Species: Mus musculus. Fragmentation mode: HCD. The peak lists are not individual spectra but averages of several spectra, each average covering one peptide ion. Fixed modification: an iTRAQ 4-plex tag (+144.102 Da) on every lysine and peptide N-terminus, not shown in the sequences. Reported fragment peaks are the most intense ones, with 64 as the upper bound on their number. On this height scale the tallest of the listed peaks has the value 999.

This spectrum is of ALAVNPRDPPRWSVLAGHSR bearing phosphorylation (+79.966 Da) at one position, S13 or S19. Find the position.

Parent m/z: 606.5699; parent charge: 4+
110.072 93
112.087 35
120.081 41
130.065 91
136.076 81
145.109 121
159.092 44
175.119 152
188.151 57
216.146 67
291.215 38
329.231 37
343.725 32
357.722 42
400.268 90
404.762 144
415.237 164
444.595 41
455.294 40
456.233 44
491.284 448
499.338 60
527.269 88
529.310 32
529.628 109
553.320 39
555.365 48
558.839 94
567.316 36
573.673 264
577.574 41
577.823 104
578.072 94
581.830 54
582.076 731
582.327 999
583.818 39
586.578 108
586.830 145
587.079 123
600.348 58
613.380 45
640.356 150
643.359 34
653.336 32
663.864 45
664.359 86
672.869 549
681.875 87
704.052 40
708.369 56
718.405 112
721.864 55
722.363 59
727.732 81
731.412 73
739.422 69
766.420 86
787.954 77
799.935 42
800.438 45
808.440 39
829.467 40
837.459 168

Judged by y5 at 527.269, y6 at 640.356 and y7 at 739.422, the fit is to S13 and not to S19. Answer: S13 (ALAVNPRDPPRWS[+79.9663]VLAGHSR).

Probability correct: 99%
Ion assignments: 110.072 = imm H | 112.087 = imm R-NH3 | 145.109 = tag ion | 159.092 = imm W | 175.119 = y1 | 188.151 = a1 | 216.146 = b1 | 329.231 = b2 | 400.268 = b3 | 444.595 = b11³⁺ | 456.233 = y4 | 491.284 = b8²⁺ | 499.338 = b4 | 527.269 = y5 | 582.076 = precursor-H3PO4⁴⁺ | 582.327 = precursor-H3PO4⁴⁺ M+1 | 613.380 = b5 | 640.356 = y6 | 672.869 = y12-H3PO4²⁺ | 721.864 = y12²⁺ | 722.363 = y12²⁺ M+1 | 739.422 = y7 | 808.440 = y8-H3PO4